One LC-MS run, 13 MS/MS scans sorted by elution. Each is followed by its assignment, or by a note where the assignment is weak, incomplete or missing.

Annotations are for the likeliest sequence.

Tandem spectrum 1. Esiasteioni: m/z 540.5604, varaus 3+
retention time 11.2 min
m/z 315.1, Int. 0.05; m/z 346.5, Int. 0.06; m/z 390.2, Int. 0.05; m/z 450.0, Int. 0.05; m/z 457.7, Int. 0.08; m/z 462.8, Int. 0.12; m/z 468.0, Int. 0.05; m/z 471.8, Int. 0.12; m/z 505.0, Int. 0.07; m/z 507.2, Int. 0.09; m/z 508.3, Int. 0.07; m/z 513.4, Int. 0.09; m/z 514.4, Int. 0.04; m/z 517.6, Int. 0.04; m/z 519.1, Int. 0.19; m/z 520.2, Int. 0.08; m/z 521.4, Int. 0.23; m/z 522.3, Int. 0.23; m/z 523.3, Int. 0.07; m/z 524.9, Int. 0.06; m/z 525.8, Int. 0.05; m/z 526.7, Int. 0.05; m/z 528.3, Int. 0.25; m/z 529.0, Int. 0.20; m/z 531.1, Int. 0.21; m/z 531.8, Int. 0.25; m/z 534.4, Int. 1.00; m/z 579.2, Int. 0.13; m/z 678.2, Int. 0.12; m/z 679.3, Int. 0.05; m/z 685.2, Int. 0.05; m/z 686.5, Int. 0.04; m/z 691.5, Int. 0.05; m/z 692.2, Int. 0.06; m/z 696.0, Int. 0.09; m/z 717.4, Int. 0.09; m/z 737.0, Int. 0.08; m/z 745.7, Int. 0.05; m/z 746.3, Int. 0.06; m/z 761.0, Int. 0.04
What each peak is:
579.2,y4
678.2,y5 +V
692.2,b5
390.2,b6++ +S
471.8,b7++ +Y
521.4,b8++ +V
462.8,b7-H2O++
534.4,precursor-H2O+++
679.3,y5 iso1
Peptide candidates:
  HEHC[Carbamidomethyl]QSYVEM[Oxidation]QR (near certain, 99%)
Molecular formula: C65H98N22O23S2
Monoisotopic mass: 1618.6617 Da
Observed mass: 1618.659 Da

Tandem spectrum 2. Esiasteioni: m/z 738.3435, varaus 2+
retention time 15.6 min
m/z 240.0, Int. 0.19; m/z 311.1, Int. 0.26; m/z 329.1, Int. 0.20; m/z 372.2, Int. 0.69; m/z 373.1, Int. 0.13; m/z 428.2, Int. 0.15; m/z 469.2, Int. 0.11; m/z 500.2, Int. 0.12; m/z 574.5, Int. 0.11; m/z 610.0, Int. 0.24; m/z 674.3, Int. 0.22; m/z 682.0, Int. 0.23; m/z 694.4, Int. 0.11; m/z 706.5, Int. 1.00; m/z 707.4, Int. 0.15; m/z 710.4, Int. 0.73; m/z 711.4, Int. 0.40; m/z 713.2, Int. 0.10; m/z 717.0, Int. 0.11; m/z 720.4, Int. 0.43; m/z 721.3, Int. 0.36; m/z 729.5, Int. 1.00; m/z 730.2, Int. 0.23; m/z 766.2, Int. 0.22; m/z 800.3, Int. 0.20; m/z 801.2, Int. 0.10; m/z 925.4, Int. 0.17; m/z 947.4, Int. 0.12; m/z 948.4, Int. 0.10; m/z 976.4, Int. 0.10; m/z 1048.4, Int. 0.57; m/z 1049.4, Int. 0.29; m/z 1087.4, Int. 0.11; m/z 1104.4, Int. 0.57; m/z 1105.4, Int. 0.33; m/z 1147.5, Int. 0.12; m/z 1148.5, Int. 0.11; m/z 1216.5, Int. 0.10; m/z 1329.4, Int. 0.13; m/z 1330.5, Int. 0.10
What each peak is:
372.2,y3 +PQK
500.2,y4 +Q
710.4,y6 +PL
925.4,y8 +SQ
766.2,b7
976.4,b9 +PL
1104.4,b10 +Q
1329.4,b12 +PQ
1087.4,b10-NH3
729.5,precursor-H2O++
373.1,y3 iso1
711.4,y6 iso1
1105.4,b10 iso1
1330.5,b12 iso1
Peptide candidates:
  C[Carbamidomethyl]SSSESQPLQPQK (very likely, 90%)
Molecular formula: C59H98N18O24S
Monoisotopic mass: 1474.6722 Da
Observed mass: 1474.672 Da

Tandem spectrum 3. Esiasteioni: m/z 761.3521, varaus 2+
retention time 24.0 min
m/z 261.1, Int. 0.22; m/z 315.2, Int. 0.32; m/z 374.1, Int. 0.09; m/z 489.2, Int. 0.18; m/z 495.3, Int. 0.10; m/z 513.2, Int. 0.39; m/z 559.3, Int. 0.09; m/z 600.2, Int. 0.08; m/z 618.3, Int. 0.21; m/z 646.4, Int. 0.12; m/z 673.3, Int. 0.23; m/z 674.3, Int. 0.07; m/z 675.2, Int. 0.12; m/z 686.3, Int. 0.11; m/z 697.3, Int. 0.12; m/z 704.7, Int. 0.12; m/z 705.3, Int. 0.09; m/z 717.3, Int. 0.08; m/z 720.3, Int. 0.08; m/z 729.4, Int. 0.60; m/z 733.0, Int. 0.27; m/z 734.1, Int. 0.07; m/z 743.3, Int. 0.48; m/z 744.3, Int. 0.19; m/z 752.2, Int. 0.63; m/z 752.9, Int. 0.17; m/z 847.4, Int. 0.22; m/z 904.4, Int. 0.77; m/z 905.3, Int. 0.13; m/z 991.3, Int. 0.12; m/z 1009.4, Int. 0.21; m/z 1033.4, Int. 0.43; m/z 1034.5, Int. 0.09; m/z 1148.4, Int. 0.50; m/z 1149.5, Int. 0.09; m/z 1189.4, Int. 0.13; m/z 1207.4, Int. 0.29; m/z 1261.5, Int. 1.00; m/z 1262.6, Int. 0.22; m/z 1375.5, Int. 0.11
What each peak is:
315.2,y3 +PAK
513.2,y5 +PT
673.3,y6 +C[Carbamidomethyl]
847.4,y8 +SS
904.4,y9 +G
1033.4,y10 +E
1148.4,y11 +D
1261.5,y12 +L
261.1,b2 +LM[Oxidation]
374.1,b3 +L
489.2,b4 +D
618.3,b5 +E
675.2,b6 +G
1009.4,b9 +SSC[Carbamidomethyl]
1207.4,b11 +PT
1375.5,b13 +PA
495.3,y5-H2O
743.3,y7-NH3
600.2,b5-H2O
991.3,b9-H2O
1189.4,b11-H2O
752.2,precursor-H2O++
674.3,y6 iso1
905.3,y9 iso1
1034.5,y10 iso1
1149.5,y11 iso1
1262.6,y12 iso1
Peptide candidates:
  LM[Oxidation]LDEGSSC[Carbamidomethyl]PTPAK (near certain, 99%)
Molecular formula: C62H104N16O24S2
Monoisotopic mass: 1520.6851 Da
Observed mass: 1520.690 Da

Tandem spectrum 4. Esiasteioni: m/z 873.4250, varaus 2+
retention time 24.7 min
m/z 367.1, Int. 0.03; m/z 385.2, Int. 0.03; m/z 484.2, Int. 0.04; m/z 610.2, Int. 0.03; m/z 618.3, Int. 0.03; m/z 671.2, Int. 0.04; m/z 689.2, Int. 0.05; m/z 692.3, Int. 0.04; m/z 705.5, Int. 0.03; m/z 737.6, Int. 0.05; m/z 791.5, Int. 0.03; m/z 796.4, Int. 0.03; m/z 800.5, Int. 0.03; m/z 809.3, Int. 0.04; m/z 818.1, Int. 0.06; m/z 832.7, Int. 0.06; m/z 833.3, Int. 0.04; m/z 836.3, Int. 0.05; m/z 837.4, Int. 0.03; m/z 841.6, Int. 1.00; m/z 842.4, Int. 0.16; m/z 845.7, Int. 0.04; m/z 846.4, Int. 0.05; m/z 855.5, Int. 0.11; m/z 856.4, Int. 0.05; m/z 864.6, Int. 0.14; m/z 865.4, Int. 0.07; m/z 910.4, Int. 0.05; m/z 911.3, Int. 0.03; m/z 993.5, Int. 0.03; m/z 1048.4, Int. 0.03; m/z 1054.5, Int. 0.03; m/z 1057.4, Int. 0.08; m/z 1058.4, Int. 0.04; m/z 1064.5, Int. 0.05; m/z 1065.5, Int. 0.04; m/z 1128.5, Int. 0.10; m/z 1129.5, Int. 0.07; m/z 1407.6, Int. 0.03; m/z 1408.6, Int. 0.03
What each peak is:
910.4,y8
1057.4,y9 +F
1128.5,y10 +A
618.3,b5
689.2,b6 +A
836.3,b7 +F
671.2,b6-H2O
1407.6,b12-H2O
864.6,precursor-H2O++
837.4,b7 iso1
911.3,y8 iso1
1129.5,y10 iso1
Peptide candidates:
  PEDLYAFSYNPKSSK (very likely, 85%)
Molecular formula: C80H116N18O26
Monoisotopic mass: 1744.8308 Da
Observed mass: 1744.835 Da

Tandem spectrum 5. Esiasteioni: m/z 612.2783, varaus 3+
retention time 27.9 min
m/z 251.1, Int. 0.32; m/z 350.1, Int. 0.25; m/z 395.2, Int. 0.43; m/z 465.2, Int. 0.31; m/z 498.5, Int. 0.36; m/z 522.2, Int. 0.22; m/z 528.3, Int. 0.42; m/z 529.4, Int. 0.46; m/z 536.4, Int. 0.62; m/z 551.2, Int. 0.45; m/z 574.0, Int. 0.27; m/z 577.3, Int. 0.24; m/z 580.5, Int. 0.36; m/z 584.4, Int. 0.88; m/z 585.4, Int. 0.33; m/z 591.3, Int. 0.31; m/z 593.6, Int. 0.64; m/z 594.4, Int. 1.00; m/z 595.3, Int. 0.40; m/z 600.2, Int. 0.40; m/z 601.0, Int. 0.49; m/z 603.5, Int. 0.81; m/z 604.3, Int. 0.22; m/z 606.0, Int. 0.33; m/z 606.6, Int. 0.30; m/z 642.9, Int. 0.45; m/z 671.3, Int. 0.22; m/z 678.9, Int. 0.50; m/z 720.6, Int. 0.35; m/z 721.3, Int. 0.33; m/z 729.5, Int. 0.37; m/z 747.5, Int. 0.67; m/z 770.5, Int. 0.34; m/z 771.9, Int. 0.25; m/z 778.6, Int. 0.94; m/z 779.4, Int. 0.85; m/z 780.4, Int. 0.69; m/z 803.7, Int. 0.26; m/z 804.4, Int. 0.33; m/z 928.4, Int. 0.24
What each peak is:
395.2,y3 +GYR
551.2,y5 +GV
601.0,y10++
729.5,y12++ +RT
574.0,y14+++ +YV
528.3,b8++
642.9,b10++ +NN[Deamidated]
671.3,b11++ +G
721.3,b12++ +V
251.1,a2
350.1,a3
606.6,precursor-H2O+++
Peptide candidates:
  DYVRTC[Carbamidomethyl]IM[Oxidation]NN[Deamidated]GVGYR (very likely, 90%)
  DYVRTC[Carbamidomethyl]IM[Oxidation]N[Deamidated]NGVGYR (long shot, 5%)
Molecular formula: C76H119N23O26S2
Monoisotopic mass: 1833.8138 Da
Observed mass: 1833.813 Da

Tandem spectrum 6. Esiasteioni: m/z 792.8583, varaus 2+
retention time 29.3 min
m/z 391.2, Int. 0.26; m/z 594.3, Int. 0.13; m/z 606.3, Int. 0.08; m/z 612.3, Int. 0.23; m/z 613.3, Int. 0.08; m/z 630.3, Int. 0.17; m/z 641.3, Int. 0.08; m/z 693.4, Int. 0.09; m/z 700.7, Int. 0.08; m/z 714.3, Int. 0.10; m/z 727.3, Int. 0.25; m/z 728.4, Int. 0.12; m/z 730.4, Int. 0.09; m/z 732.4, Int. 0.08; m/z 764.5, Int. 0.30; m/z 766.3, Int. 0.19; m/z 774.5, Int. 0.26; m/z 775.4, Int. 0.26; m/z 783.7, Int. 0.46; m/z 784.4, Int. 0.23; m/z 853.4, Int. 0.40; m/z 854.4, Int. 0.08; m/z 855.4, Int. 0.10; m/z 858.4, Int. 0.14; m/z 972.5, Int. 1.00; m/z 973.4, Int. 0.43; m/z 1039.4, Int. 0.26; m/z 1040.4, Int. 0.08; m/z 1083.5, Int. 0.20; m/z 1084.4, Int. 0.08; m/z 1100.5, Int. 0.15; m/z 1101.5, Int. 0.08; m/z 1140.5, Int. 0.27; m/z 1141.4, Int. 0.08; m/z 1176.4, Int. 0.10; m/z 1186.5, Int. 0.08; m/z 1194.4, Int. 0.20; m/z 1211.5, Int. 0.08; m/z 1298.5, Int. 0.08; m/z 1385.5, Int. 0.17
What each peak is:
391.2,y3 +PFK
606.3,y5 +SQ
766.3,y6 +C[Carbamidomethyl]
853.4,y7 +S
1039.4,y8 +W
1140.5,y9 +T
1211.5,y10 +A
1298.5,y11 +S
1385.5,y12 +S
693.4,y12++
732.4,b7
1194.4,b11
714.3,b7-H2O
1176.4,b11-H2O
783.7,precursor-H2O++
854.4,y7 iso1
1040.4,y8 iso1
1141.4,y9 iso1
Peptide candidates:
  AQSSATWSC[Carbamidomethyl]SQPFK (near certain, 99%)
Molecular formula: C68H101N19O23S
Monoisotopic mass: 1583.7038 Da
Observed mass: 1583.702 Da

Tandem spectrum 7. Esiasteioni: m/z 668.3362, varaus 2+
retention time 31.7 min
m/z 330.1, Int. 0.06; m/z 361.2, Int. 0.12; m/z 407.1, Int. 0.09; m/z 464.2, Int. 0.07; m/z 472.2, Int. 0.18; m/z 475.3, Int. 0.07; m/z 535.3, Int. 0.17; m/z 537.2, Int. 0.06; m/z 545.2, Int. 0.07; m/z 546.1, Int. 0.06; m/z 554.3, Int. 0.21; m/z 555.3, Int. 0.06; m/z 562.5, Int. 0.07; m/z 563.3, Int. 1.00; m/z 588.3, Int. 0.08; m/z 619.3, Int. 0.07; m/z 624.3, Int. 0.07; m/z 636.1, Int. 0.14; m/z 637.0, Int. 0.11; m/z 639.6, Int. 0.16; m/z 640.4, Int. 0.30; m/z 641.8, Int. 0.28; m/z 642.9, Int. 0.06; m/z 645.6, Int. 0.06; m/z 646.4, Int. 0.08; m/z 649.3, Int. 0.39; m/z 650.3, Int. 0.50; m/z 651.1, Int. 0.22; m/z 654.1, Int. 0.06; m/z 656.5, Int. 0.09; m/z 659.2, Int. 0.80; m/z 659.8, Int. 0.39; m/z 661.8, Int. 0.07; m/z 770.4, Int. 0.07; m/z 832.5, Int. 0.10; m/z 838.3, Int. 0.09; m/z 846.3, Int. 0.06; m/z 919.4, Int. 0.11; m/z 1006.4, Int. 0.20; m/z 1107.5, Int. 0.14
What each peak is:
361.2,y3 +TIK
475.3,y4 +N
588.3,y5 +L
832.5,y7 +DE
919.4,y8 +S
1006.4,y9 +S
1107.5,y10 +T
554.3,y10++
330.1,b3 +DLT
619.3,b6 +SSD
545.2,y10-H2O++
659.2,precursor-H2O++
Peptide candidates:
  DLTSSDELNTIK (near certain, 99%)
Molecular formula: C55H94N14O24
Monoisotopic mass: 1334.6565 Da
Observed mass: 1334.658 Da

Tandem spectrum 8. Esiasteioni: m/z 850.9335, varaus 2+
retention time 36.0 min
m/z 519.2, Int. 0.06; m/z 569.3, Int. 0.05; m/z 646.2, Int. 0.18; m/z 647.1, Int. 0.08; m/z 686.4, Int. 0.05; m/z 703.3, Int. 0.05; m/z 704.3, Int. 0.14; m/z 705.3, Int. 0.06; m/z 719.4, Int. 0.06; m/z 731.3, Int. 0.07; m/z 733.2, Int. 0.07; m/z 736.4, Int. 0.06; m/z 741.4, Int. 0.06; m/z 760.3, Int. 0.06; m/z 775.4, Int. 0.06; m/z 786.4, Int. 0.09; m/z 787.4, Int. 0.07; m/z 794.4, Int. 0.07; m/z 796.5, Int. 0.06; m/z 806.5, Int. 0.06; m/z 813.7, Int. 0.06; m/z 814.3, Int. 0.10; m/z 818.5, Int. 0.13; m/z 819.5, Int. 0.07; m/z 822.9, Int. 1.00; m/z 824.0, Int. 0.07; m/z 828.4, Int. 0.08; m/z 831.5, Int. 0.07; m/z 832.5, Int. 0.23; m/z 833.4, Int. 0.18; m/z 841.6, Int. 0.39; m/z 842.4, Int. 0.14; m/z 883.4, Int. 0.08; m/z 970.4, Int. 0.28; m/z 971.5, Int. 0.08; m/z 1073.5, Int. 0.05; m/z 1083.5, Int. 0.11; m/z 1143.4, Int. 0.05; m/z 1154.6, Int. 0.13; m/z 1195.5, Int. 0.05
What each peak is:
569.3,y5
796.5,y7 +NL
883.4,y8 +S
970.4,y9 +S
1083.5,y10 +I
1154.6,y11 +A
731.3,b7
818.5,b8 +S
519.2,a5
703.3,a7
841.6,precursor-H2O++
819.5,b8 iso1
971.5,y9 iso1
Peptide candidates:
  C[Pyro-carbamidomethyl]GKAFAISSNLSGHLR (long shot, 35%)
Observed mass: 1699.852 Da

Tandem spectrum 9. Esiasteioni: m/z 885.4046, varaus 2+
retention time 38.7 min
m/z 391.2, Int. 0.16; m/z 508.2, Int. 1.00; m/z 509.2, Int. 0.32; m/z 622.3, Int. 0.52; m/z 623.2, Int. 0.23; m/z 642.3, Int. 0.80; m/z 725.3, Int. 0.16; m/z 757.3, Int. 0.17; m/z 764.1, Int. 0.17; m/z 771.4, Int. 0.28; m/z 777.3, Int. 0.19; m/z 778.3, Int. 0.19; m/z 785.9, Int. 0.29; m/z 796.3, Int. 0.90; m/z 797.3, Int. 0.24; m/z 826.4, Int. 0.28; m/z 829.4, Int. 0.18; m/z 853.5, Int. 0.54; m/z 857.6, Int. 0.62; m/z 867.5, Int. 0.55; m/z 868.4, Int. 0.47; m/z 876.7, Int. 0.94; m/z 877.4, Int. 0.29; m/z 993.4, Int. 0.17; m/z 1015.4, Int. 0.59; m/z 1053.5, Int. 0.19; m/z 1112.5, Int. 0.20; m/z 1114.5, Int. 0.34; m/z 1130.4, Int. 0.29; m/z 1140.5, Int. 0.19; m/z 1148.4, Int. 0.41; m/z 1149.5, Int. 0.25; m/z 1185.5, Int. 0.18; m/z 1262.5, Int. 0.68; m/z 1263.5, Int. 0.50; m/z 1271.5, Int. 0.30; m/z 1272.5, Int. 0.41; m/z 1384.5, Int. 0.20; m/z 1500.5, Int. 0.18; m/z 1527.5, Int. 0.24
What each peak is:
508.2,y4
622.3,y5 +N
993.4,y8 +EEL
1140.5,y9 +M[Oxidation]
1271.5,y10 +M
1384.5,y11 +L
764.1,y13++ +AA
777.3,b7
1148.4,b10 +EEL
1262.5,b11 +N
1130.4,b10-H2O
876.7,precursor-H2O++
509.2,y4 iso1
623.2,y5 iso1
1149.5,b10 iso1
1263.5,b11 iso1
Peptide candidates:
  DQAALMM[Oxidation]EELNPYTK (very likely, 95%)
Molecular formula: C75H120N18O27S2
Monoisotopic mass: 1768.8012 Da
Observed mass: 1768.795 Da

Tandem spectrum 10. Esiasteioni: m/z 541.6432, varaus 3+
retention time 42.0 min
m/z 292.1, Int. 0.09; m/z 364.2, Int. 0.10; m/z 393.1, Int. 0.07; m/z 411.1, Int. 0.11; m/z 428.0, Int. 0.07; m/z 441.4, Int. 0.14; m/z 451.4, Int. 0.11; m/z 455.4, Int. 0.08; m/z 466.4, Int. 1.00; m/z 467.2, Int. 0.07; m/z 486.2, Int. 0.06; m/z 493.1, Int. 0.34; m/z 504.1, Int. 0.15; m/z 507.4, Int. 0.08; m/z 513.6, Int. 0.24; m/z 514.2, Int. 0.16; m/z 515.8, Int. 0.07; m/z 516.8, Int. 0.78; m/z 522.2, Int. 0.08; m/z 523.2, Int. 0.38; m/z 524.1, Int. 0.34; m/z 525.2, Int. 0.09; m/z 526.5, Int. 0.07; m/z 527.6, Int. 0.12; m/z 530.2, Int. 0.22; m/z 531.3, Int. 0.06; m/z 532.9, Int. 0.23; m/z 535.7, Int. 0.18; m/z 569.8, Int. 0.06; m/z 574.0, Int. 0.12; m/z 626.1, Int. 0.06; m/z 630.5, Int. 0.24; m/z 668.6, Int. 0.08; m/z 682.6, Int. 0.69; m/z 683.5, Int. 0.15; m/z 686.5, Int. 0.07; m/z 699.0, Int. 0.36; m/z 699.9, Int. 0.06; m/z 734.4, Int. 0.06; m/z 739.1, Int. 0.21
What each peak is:
734.4,y7
574.0,y10++ +IWI
630.5,y11++ +L
699.0,y12++ +H
466.4,y12+++
504.1,y13+++ +L
364.2,b3 +LLH
514.2,b8++
682.6,b11++ +AEH
739.1,b12++ +L
493.1,b12+++
535.7,precursor-H2O+++
Peptide candidates:
  LLHLIWIHAEHLAG (near certain, 99%)
Molecular formula: C78H119N21O17
Monoisotopic mass: 1621.9093 Da
Observed mass: 1621.908 Da

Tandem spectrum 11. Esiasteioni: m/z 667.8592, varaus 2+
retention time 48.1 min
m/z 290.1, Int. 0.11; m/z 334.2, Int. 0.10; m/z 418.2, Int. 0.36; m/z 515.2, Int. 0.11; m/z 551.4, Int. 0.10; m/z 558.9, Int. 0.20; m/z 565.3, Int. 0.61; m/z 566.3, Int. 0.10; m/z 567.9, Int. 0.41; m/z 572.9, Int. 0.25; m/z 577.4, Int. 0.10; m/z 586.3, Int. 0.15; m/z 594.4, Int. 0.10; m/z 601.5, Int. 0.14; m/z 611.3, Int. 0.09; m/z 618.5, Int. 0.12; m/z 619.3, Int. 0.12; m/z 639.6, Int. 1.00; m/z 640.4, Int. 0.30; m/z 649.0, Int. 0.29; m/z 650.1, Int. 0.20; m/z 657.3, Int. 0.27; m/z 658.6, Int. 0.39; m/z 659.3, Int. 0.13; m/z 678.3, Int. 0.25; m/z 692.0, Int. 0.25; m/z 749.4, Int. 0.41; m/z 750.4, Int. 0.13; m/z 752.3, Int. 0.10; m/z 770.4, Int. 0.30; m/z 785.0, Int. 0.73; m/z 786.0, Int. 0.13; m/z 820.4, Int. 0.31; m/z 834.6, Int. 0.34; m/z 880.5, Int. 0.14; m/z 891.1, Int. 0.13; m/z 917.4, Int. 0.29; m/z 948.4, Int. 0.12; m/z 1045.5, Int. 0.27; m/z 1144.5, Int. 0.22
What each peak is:
290.1,y3 +VGD
418.2,y4 +K
565.3,y5 +F
678.3,y6 +I
749.4,y7 +A
820.4,y8 +A
948.4,y9 +Q
567.9,y10++ +W
611.3,y11++ +S
515.2,b4
586.3,b5 +A
657.3,b6 +A
770.4,b7 +I
917.4,b8 +F
1045.5,b9 +K
1144.5,b10 +V
572.9,b10++
601.5,b11++ +G
558.9,y10-H2O++
752.3,b7-H2O
658.6,precursor-H2O++
566.3,y5 iso1
750.4,y7 iso1
Peptide candidates:
  ISWQAAIFKVGD (near certain, 99%)
Molecular formula: C63H95N15O17
Monoisotopic mass: 1333.7030 Da
Observed mass: 1333.704 Da

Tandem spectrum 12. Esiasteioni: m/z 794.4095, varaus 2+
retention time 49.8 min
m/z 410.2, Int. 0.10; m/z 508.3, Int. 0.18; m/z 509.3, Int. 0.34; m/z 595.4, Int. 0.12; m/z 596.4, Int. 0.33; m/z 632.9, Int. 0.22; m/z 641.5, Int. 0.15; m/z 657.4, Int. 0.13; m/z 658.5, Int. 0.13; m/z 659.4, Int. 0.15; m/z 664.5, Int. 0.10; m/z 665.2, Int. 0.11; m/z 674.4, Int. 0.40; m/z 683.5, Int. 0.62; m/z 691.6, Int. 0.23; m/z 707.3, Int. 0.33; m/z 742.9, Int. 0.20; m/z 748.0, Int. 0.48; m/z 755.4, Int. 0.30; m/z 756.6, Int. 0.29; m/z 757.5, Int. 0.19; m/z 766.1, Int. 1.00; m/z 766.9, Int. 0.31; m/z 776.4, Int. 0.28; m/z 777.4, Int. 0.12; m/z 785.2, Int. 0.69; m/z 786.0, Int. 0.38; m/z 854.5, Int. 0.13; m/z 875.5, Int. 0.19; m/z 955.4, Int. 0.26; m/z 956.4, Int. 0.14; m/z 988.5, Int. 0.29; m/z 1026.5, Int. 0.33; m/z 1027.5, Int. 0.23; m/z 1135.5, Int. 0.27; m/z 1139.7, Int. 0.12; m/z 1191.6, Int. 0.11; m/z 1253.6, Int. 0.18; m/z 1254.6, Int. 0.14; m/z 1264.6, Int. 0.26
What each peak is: none made
Peptide candidates: unidentified
Observed mass: 1586.804 Da

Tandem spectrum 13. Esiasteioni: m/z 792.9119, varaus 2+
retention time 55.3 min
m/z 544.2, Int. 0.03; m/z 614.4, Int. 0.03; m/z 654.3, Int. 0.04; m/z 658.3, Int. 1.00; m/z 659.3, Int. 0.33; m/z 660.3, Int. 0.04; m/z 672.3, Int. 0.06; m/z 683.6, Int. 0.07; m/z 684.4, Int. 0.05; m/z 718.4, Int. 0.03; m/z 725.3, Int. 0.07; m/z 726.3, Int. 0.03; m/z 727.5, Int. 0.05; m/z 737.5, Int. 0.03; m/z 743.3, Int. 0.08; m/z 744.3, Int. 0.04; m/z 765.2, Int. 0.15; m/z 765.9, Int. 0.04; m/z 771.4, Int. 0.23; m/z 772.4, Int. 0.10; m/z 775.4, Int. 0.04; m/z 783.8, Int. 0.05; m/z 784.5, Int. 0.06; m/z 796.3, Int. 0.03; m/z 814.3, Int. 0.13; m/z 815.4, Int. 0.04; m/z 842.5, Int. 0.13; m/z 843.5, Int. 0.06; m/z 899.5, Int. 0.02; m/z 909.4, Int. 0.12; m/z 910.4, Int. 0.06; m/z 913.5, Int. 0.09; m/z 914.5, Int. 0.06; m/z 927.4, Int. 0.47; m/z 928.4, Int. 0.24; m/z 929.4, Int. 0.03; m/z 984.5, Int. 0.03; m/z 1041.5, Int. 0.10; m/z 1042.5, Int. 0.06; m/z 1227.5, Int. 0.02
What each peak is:
658.3,y5
771.4,y6 +L
842.5,y7 +A
913.5,y8 +A
984.5,y9 +A
1041.5,y10 +G
1227.5,y11 +W
614.4,y11++
672.3,b6
743.3,b7 +A
814.3,b8 +A
927.4,b9 +L
654.3,b6-H2O
725.3,b7-H2O
796.3,b8-H2O
909.4,b9-H2O
899.5,a9
783.8,precursor-H2O++
659.3,y5 iso1
726.3,b7-H2O iso1
744.3,b7 iso1
772.4,y6 iso1
815.4,b8 iso1
843.5,y7 iso1
910.4,b9-H2O iso1
914.5,y8 iso1
928.4,b9 iso1
1042.5,y10 iso1
Peptide candidates:
  EDLWGAAALPWRSL (near certain, 99%)
Molecular formula: C74H109N19O20
Monoisotopic mass: 1583.8096 Da
Observed mass: 1583.809 Da

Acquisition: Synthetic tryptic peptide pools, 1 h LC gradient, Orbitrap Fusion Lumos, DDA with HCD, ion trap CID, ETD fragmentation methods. Experimental condition: run type: standard; material: synthetic tryptic peptide pool. Which fragmentation method? CID. Fragment masses are of low resolution, good to about 0.5 m/z. The peptides are synthetic standards.